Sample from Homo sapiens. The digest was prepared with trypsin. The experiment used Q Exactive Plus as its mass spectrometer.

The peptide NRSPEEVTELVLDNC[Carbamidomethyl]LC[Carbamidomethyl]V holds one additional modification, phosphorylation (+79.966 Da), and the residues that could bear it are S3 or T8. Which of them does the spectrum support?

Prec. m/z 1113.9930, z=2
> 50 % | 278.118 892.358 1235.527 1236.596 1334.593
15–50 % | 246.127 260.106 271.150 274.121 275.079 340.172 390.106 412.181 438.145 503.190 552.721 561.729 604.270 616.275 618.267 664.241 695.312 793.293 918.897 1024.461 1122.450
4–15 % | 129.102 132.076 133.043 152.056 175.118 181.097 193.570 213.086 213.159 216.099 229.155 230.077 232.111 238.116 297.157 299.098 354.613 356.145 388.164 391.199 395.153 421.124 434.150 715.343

Modified at S3: NRS[Phospho]PEEVTELVLDNC[Carbamidomethyl]LC[Carbamidomethyl]V. Agreement with b5 at 664.241, b6 at 793.293 and b7 at 892.358 is found for S3 but not for T8.

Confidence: 0.99
Labelled peaks:
133.043  imm C(cam)
213.159  internal LV
230.077  internal DN
246.127  internal C[Carbamidomethyl]L-CO
260.106  y2-H2O
271.150  b2
274.121  internal C[Carbamidomethyl]L
275.079  internal NC[Carbamidomethyl]
278.118  y2
340.172  b3-H3PO4
356.145  internal PEE
388.164  internal NC[Carbamidomethyl]L
390.106  internal DNC[Carbamidomethyl]
391.199  y3
421.124  b3-NH3
434.150  internal C[Carbamidomethyl]LC[Carbamidomethyl]
438.145  b3
503.190  internal LDNC[Carbamidomethyl]
552.721  b9-H2O^2
561.729  b9^2
618.267  b10^2
664.241  b5
695.312  b6-H3PO4
715.343  b12-H2O^2
793.293  b6
892.358  b7
918.897  b15^2
1024.461  b9-H3PO4
1122.450  b9
1235.527  b10
1334.593  b11